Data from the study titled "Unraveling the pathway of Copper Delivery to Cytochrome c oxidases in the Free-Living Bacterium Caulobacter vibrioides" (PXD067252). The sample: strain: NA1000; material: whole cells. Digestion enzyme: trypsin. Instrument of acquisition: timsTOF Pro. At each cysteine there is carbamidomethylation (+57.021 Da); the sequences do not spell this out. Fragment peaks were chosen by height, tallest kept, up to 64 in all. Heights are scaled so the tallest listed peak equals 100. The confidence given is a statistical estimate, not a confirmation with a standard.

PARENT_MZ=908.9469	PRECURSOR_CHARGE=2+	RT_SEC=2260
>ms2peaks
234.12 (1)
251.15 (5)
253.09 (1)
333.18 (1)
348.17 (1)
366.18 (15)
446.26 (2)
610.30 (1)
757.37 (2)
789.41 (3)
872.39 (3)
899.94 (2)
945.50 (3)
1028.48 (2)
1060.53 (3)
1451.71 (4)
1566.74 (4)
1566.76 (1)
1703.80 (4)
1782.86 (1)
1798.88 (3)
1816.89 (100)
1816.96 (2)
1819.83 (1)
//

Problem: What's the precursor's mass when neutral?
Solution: From (m/z − 1.00728) × 2 we get 1815.879 Da.

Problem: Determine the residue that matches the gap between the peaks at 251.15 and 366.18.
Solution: The difference is 115.03, which corresponds to aspartate (D), residue mass 115.03.

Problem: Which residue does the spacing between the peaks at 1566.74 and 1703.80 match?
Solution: The residue matching the gap of 137.06 is histidine (H), residue mass 137.06.

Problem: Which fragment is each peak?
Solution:
* 333.18 = y3 +ADK
* 446.26 = y4 +L
* 789.41 = y7 +SQQ
* 945.50 = y9 +GV
* 1060.53 = y10 +D
* 1451.71 = y13 +PFF
* 1566.74 = y14 +D
* 1703.80 = y15 +H
* 251.15 = b2 +LH
* 366.18 = b3 +D
* 610.30 = b5 +PF
* 757.37 = b6 +F
* 872.39 = b7 +D
* 1028.48 = b9 +GV
* 348.17 = b3-H2O
* 899.94 = parent-H2O++
* 1816.89 = parent

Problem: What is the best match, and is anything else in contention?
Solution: LHDPFFDGVSQQLADK
Certainty: 99%

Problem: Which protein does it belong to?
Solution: NADH-quinone oxidoreductase subunit B (nuoB, B8GWV5), residues 36 to 51.